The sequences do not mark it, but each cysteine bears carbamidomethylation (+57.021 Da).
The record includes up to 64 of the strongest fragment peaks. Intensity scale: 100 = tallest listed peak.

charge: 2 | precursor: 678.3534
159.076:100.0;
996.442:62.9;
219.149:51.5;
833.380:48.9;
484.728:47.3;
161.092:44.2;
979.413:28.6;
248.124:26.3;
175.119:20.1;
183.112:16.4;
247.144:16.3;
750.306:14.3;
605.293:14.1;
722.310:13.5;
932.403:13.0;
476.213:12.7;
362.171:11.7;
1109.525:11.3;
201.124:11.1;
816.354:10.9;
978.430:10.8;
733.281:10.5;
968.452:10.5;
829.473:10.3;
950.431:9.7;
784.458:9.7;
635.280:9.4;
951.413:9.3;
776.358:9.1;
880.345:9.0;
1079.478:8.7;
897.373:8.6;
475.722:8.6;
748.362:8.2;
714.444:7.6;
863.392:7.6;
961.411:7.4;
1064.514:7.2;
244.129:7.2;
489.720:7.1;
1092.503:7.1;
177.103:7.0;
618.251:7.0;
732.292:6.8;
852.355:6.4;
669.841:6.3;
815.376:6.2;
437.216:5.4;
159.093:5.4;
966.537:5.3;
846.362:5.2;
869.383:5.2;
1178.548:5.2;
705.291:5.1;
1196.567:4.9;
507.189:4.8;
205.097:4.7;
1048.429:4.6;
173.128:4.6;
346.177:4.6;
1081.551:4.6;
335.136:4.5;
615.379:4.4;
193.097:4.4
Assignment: GFANHDVVEVLR
Reliability: 80%
Measured neutral mass: 1354.692 Da
Peak identities: 175.119 [y1] | 615.379 [y5] | 714.444 [y6] | 829.473 [y7] | 966.537 [y8] | 205.097 [b2] | 951.413 [b9-H2O] | 476.213 [b9-H2O++] | 177.103 [a2] | 669.841 [precursor-NH3++]

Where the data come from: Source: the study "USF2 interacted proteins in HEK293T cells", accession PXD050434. organism=Homo sapiens. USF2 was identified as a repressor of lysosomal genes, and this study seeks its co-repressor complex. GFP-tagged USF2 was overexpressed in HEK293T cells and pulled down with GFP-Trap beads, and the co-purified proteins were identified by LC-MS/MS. Sample details: strain: HEK293T; material: cells; genotype: overexpression of GFP-USF2; treatment: GFP-Trap pull-down (bait GFP-USF2); extract: GFP-Trap eluate. The protease here was trypsin. How were the spectra acquired? On Orbitrap Exploris 240, using HCD.